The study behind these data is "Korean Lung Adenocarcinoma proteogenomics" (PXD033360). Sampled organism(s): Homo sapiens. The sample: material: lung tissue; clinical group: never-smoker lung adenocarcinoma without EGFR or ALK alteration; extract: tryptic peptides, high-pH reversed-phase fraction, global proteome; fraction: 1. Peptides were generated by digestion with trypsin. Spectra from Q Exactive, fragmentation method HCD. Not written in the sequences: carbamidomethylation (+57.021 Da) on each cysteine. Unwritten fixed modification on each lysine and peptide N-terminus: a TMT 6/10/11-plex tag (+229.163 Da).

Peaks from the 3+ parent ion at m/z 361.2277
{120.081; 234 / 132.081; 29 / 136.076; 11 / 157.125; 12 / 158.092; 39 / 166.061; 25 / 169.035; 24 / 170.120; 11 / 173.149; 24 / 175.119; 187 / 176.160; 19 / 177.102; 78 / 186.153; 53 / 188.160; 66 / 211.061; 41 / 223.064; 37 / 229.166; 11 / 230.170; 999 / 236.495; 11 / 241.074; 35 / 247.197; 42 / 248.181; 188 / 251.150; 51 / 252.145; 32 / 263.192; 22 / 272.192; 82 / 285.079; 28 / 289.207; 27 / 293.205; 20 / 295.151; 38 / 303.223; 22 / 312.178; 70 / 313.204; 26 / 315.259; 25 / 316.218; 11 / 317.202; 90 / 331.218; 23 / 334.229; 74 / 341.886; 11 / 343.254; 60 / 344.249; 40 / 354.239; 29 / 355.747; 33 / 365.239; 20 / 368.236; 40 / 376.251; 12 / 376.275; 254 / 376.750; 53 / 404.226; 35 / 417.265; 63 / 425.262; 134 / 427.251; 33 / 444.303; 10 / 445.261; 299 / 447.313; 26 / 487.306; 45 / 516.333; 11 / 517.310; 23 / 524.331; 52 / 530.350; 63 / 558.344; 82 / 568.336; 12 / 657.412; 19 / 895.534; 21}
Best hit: SQIVLHR
P(correct): 0.80
Alternative assignments: SQLVIHR (0.20)
Fragment assignments (first sequence): 158.092 = y1-NH3, 175.119 = y1, 230.170 = whole tag, 289.207 = a1, 295.151 = y2-NH3, 312.178 = y2, 317.202 = b1, 417.265 = a2, 425.262 = y3, 427.251 = b2-H2O, 445.261 = b2, 524.331 = y4, 530.350 = a3, 558.344 = b3, 657.412 = b4